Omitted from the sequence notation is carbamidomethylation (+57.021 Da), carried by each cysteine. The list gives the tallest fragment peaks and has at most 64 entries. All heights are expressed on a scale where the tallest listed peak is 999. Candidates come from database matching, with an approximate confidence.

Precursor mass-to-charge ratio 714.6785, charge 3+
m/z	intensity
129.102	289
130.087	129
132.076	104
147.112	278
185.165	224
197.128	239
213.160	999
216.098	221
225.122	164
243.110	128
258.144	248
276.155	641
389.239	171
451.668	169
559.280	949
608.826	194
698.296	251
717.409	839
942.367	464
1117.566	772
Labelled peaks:
| m/z | ion |
|---|---|
| 147.112 | y(1) +K |
| 276.155 | y(2) +E |
| 389.239 | y(3) +I |
| 717.409 | y(6) +SQL |
| 225.122 | b(2) +(-17.03)-QL |
| 698.296 | b(6) |
| 942.367 | b(8) +DE |
| 129.102 | y(1)-H2O |
| 130.087 | y(1)-NH3 |
| 258.144 | y(2)-H2O |
| 197.128 | a(2) |
| 216.098 | int QS |
| 243.110 | int NQ |
ID: (-17.03)-QLDDKDDEINQQSQLIEK
Match confidence: 0.90
Chemical formula: C89H144N24O37
Calculated mass: 2141.0124 Da
Matched intensity: 54%
Bond coverage: 7 of 17
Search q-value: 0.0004
From protein: Kinesin heavy chain isoform 5A (KIF5A, Q12840)
Location: 427-444
Order taken from the database: Q1-L2, D3-D6, D7-E8, I9-Q12, S13-L15

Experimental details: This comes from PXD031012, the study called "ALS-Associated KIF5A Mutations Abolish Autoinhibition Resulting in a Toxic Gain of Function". Species sampled: Homo sapiens. Conditions of this sample: strain: SK-N-AS; material: cell lysate; treatment: anti-V5 immunoprecipitation; time: 24 h after transfection; extract: V5 immunoprecipitate eluate; method: nanoLC C18, positive mode, DDA, Q Exactive. Cleavage enzyme: trypsin.